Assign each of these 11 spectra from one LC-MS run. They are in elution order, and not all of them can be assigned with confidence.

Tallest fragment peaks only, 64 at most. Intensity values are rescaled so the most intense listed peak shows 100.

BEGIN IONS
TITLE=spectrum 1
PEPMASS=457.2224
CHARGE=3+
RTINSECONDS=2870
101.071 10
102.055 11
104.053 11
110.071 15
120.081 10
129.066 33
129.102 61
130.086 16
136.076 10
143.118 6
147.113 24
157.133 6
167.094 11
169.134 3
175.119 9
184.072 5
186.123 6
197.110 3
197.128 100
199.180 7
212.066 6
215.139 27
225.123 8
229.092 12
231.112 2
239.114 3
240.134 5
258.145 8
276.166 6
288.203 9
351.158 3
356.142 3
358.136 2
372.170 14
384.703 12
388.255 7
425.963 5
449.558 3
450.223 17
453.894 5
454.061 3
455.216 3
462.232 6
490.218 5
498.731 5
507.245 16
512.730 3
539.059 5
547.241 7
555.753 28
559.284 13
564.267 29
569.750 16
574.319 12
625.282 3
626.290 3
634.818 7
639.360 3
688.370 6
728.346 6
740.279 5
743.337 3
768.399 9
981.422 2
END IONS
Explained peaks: immonium Q at 101.07, a1 at 102.06, immonium M at 104.05, immonium H at 110.07, y1-H2O at 129.10, y1-NH3 at 130.09, y1 at 147.11, a2 at 215.14, b2-H2O at 225.12, y2-NH3 at 258.15, y6++ at 384.70, y3 at 388.26, y7++ at 450.22, y8-NH3++ at 498.73, y8++ at 507.25, y9-NH3++ at 555.75, y9++ at 564.27, y5 at 574.32, y6 at 768.40
Candidates, best first:
  EINNMH(cam)GELQK (confidence 0.75)

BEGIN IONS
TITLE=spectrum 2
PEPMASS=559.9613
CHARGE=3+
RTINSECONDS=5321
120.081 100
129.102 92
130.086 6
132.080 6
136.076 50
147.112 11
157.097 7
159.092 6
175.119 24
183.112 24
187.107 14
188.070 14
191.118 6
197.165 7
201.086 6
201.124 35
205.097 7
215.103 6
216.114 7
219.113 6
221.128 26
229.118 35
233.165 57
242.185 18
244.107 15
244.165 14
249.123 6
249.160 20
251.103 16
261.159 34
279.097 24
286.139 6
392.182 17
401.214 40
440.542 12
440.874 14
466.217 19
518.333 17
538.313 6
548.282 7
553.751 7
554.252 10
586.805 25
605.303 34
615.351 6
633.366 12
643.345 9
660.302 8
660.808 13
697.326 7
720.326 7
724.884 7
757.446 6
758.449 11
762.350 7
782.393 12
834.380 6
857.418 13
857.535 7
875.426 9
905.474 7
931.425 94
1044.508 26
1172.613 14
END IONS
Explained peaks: immonium F at 120.08, immonium Y at 136.08, y1 at 175.12, a2 at 201.12, int. GF at 205.10, b2 at 229.12, int. IK at 242.19, int. DY-CO at 251.10, int. DY at 279.10, b3 at 392.18, y3 at 401.21, y8++ at 466.22, int. YIKL at 518.33, y4 at 548.28, y10++ at 586.81, y5 at 605.30, b5-H2O at 615.35, b5 at 633.37, y11++ at 643.35, y6 at 720.33, y12++ at 724.88, y13++ at 782.39, y7 at 834.38, y8 at 931.43, y9 at 1044.51, y10 at 1172.61
Candidates, best first:
  IDYIKLPNDGFPER via the M+1 peak (confidence 0.99)
Protein's organism: Nematostella vectensis

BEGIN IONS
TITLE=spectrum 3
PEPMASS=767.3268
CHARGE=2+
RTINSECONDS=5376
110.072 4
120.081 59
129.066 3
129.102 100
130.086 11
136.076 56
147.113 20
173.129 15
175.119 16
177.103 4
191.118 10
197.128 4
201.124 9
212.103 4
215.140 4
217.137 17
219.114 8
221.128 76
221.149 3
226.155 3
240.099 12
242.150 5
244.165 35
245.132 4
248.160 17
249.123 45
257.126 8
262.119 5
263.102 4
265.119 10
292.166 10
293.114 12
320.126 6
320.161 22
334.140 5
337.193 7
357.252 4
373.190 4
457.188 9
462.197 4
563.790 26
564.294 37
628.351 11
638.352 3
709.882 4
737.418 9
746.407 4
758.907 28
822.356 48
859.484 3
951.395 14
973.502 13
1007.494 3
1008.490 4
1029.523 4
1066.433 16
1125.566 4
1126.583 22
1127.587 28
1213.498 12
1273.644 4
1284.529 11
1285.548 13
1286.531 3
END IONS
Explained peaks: immonium F at 120.08, y1 at 175.12, a2 at 221.13, b2 at 249.12, a3 at 292.17, b3 at 320.16, int. AFD at 334.14, y6 at 822.36, y7 at 951.40, y8 at 1066.43, y9 at 1213.50, y10 at 1284.53
Candidates, best first:
  TFAFDEPC(cam)ENFR via the M+1 peak (confidence 0.99)
Protein's organism: Nematostella vectensis

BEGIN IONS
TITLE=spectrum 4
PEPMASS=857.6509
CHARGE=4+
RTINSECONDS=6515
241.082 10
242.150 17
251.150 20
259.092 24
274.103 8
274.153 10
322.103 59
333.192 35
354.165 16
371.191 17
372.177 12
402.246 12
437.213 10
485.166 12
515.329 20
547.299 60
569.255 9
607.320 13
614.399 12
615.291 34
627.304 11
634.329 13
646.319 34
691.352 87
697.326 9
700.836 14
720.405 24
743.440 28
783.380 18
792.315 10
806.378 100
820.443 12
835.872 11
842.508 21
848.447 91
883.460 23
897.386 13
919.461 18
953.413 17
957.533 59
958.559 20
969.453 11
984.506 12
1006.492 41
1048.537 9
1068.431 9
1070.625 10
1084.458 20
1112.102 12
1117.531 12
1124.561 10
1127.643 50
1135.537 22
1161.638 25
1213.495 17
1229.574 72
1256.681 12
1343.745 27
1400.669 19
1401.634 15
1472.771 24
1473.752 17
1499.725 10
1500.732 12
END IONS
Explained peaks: y5++ at 274.15, y5 at 547.30, b5 at 607.32, b11-H2O++ at 627.30, y6 at 634.33, y7 at 691.35, b12++ at 700.84, b6 at 720.41, y8 at 806.38, b7 at 883.46, y9 at 919.46, b8 at 984.51, y10 at 1006.49, y11-H2O at 1117.53, b10-H2O at 1124.56, y11 at 1135.54, b12 at 1400.67, y26-NH3++ at 1401.63, b13 at 1499.73, b13 isotope at 1500.73
Candidates, best first:
  LNLHEIYTGTEEVNGDEYNVESIDGSPGAFR via the M+2 peak (confidence 0.70)
  LNLHEIYTGTEEVN(deam)GDEYNVESIDGSPGAFR via the M+1 peak (confidence 0.15)

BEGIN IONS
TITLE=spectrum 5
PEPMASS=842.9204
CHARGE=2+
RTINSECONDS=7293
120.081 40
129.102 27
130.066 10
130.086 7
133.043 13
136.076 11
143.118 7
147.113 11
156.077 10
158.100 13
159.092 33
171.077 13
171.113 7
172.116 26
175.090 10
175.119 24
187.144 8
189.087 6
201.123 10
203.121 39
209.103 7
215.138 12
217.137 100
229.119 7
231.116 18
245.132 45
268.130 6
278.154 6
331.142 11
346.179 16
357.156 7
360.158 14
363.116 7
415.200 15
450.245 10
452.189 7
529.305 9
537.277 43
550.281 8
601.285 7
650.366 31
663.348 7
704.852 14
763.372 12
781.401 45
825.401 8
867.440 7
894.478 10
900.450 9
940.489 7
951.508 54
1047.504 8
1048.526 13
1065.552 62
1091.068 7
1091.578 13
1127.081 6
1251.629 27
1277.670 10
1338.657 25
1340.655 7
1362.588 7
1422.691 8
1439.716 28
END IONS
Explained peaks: immonium F at 120.08, int. GL-CO at 143.12, immonium W at 159.09, int. TS-H2O at 171.08, int. GL at 171.11, y1 at 175.12, int. IT-CO at 187.14, int. TS at 189.09, int. IS at 201.12, int. IT at 215.14, a2 at 217.14, b2 at 245.13, b3 at 346.18, b4-H2O at 415.20, y4 at 450.25, y5 at 537.28, b5-H2O at 601.29, y6 at 650.37, y7 at 781.40, y8 at 894.48, y9 at 951.51, y10-NH3 at 1048.53, y10 at 1065.55, y11 at 1251.63, y12 at 1338.66, y13-NH3 at 1422.69, y13 at 1439.72
Candidates, best first:
  MITSWNGLMISGFAR via the M+1 peak (confidence 0.99)
Protein's organism: Nematostella vectensis

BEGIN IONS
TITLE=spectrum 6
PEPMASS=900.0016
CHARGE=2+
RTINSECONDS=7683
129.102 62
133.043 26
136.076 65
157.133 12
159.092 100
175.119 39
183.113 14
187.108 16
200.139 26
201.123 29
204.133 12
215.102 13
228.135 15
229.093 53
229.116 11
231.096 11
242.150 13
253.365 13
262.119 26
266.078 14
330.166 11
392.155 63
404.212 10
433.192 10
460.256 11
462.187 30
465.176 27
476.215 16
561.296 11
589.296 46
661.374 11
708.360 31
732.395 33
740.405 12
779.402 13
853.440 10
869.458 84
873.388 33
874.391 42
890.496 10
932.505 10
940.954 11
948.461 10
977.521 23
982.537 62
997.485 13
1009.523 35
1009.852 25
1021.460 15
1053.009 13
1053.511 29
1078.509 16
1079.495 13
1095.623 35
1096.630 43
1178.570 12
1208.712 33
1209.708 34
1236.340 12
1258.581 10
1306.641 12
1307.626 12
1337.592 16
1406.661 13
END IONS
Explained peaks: y1 at 175.12, a2 at 187.11, b2 at 215.10, b4 at 476.22, b5 at 589.30, y7 at 732.40, y8 at 869.46, prec-NH3++ at 890.50, y9 at 982.54, y10 at 1095.62, y10 isotope at 1096.63, y11 at 1208.71, y11 isotope at 1209.71
Candidates, best first:
  DVFNLLLIHAALQSSR via the M+2 peak (confidence 0.90)
Protein's organism: Nematostella vectensis

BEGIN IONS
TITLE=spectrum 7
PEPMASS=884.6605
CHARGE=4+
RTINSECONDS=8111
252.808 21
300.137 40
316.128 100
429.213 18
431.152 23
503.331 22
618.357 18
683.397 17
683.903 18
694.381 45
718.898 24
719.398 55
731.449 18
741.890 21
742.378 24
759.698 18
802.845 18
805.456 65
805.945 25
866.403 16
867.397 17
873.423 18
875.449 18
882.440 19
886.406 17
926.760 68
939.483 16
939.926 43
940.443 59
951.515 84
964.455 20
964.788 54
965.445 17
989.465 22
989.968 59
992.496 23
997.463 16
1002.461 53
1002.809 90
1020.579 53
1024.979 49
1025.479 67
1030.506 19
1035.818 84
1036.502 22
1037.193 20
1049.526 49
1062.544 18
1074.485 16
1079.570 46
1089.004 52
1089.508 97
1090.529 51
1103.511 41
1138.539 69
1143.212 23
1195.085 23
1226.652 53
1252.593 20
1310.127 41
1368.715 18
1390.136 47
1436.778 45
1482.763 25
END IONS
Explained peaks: b3 at 316.13, b4 at 431.15, y14++ at 866.40, y22+++ at 873.42, y7 at 882.44, y23+++ at 926.76, y15++ at 939.93, y24+++ at 964.46, y24+++ isotope at 964.79, y16++ at 989.47, y16++ isotope at 989.97, y8 at 997.46, y25+++ at 1002.46, y17++ at 1024.98, y17++ isotope at 1025.48, y18++ at 1089.00, y18++ isotope at 1089.51, y19++ at 1138.54, y20++ at 1195.09, y21++ at 1252.59
Candidates, best first:
  NNSDVNLC(cam)NDLVQAVFKDLC(cam)MSDDRVSSYR via the M+1 peak (confidence 0.80)
  NNSDVNLC(cam)N(deam)DLVQAVFKDLC(cam)MSDDRVSSYR (confidence 0.15)
Protein's organism: Nematostella vectensis

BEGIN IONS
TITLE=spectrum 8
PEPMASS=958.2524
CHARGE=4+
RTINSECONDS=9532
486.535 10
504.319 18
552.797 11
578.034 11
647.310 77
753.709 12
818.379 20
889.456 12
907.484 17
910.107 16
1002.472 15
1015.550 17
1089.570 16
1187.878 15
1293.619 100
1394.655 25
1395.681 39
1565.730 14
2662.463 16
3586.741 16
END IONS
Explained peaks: y11++ at 647.31, y8 at 907.48, b10 at 1089.57, y11 at 1293.62, y12 at 1394.66
Candidates, best first:
  MKYPNLVTAALAASAPILYFQGLTPC(cam)EGFNEIVTK via the M+2 peak (confidence 0.55)

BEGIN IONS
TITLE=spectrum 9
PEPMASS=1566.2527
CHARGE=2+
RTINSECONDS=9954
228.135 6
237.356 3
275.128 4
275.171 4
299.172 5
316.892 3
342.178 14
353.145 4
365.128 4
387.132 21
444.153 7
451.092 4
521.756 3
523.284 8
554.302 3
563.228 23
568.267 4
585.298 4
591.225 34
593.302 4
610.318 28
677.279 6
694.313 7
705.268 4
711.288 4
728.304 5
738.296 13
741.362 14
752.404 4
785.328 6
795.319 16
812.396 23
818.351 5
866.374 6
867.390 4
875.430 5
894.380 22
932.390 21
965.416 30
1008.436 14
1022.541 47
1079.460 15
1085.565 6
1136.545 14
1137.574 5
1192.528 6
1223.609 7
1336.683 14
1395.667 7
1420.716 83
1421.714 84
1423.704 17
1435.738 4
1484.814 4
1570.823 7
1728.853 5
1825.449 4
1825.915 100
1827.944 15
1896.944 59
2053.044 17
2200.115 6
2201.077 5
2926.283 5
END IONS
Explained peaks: b2 at 228.14, y2 at 275.17, b3 at 342.18, int. C(cam)GF at 365.13, int. PEC(cam) at 387.13, int. PEC(cam)G at 444.15, y4 at 523.28, b5 at 568.27, int. PEC(cam)GF at 591.23, y5-NH3 at 593.30, y5 at 610.32, b6-NH3 at 711.29, b6 at 728.30, int. PEC(cam)GFF at 738.30, y6 at 741.36, b7 at 785.33, y7 at 812.40, b8 at 932.39, y9 at 1022.54, b9 at 1079.46, y11 at 1223.61, y12 at 1336.68, y26++ at 1395.67, y16 at 1728.85, y17 at 1825.92, y18 at 1896.94, y20 at 2053.04, y21 at 2200.12
Candidates, best first:
  (carb)-AINPEC(cam)GFFGVAPGTSFLSNPIAMSTFQK (confidence 0.90)
Error: +0.5 ppm
Protein's organism: Nematostella vectensis

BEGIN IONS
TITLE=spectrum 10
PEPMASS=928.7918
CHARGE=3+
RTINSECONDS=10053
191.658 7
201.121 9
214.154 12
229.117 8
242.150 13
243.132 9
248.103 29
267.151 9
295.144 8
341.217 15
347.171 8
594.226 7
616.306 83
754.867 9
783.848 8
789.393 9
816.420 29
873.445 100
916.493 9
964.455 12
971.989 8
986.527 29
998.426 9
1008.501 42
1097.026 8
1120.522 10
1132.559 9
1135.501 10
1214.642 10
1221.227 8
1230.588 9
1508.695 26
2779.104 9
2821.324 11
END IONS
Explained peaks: int. EV at 229.12, int. IE at 243.13, a2 at 267.15, b2 at 295.14, y5 at 616.31, y7 at 816.42, y8 at 873.45, y9 at 986.53, y11 at 1214.64
Candidates, best first:
  FFEGSPPEMYSALIEVLGSLPENTR via the M+1 peak (confidence 0.90)
Protein's organism: Nematostella vectensis

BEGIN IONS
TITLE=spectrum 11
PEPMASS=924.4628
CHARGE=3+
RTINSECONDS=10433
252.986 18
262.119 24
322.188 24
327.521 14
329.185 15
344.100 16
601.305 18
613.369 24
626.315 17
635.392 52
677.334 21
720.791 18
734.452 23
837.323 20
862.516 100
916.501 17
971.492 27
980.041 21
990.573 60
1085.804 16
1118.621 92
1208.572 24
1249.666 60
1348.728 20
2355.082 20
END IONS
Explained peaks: int. FN at 262.12, y2 at 322.19, y5 at 635.39, y6 at 734.45, b7-NH3 at 837.32, y8 at 862.52, y9 at 990.57, y11 at 1118.62, y12 at 1249.67, y13 at 1348.73
Candidates, best first:
  GDFNYAWPTAEVAVMGAQGAVSIIFR via the M+1 peak (confidence 0.90)
Protein's organism: Nematostella vectensis

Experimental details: Organism of origin: Nematostella vectensis. For digestion, trypsin was used. The instrument in this experiment was Q Exactive; ions were fragmented by HCD.